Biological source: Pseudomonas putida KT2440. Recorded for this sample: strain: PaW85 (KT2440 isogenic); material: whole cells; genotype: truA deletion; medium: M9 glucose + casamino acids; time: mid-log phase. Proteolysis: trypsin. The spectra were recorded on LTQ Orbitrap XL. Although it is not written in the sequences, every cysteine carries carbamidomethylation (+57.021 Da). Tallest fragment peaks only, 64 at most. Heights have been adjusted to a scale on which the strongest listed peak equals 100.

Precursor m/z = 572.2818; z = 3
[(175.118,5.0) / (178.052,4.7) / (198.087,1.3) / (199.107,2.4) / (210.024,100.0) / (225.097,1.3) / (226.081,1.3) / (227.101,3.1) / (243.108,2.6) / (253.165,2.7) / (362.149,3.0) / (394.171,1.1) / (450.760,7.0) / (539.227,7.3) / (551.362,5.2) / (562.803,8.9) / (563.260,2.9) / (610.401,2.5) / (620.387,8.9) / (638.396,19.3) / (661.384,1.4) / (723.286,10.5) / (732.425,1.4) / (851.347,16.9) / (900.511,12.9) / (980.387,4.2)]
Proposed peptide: IRPIASPEGACCVER - very strong, 99%
Mods: only the fixed ones
Chemical formula: C70H119N23O23S2
Explained intensity: 37%
Cleavages seen: 7 of 14
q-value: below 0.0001
From protein: Histidine kinase (PP_4910, Q88DB7)
Precursor neutral mass: 1713.824 Da
Order not shown by the fragments: I1-A5, G9-A10, C12-E14
Peaks accounted for: 175.118 y1 | 563.260 y4 | 723.286 y5 | 362.149 y5++ | 851.347 y7 | 980.387 y8 | 539.227 y9++ | 551.362 b5 | 638.396 b6 | 253.165 b2-NH3 | 620.387 b6-H2O | 610.401 a6